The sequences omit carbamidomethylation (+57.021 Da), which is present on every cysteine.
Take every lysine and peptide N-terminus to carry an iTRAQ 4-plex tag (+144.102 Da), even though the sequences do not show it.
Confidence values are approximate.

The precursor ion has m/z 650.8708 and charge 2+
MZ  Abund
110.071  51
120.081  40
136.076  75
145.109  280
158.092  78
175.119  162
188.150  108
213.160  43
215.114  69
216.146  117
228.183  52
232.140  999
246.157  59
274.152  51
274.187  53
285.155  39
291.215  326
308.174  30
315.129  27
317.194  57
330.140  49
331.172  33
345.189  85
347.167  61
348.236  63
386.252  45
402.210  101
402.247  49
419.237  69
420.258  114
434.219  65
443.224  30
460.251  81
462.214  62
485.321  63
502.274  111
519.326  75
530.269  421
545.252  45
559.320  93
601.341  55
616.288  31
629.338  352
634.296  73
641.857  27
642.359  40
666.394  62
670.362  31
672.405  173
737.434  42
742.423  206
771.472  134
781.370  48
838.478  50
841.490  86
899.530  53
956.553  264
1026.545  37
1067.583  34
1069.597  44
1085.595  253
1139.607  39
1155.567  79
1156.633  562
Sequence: AEGQVLVLDGR
Confidence in the match: almost certain
Modifications: only the fixed ones | Formula: C53[13C]3H97N16[15N]O18 | Monoisotopic mass: 1299.7268 Da | Mass error: +0.2 ppm | Intensity explained: 65% | Species: Mus musculus | Observed mass: 1299.727 Da
Peak identities:
175.119  y1
232.140  y2
347.167  y3
460.251  y4
559.320  y5
672.405  y6
771.472  y7
899.530  y8
956.553  y9
1085.595  y10
216.146  b1
345.189  b2
402.210  b3
530.269  b4
629.338  b5
742.423  b6
841.490  b7
1069.597  b9
158.092  y1-NH3
215.114  y2-NH3
330.140  y3-NH3
443.224  y4-NH3
1067.583  y10-H2O
188.150  a1
317.194  a2
502.274  a4
601.341  a5
642.359  p-NH3++
213.160  VL internal
285.155  GQV internal
315.129  EGQ internal
145.109  whole tag

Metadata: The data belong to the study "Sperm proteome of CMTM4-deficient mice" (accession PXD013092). Derived from Mus musculus. Recorded for this sample: material: sperm; itraq mix: Cmtm4 knockout and wild type. The proteins underwent trypsin digestion. The instrument used was Q Exactive.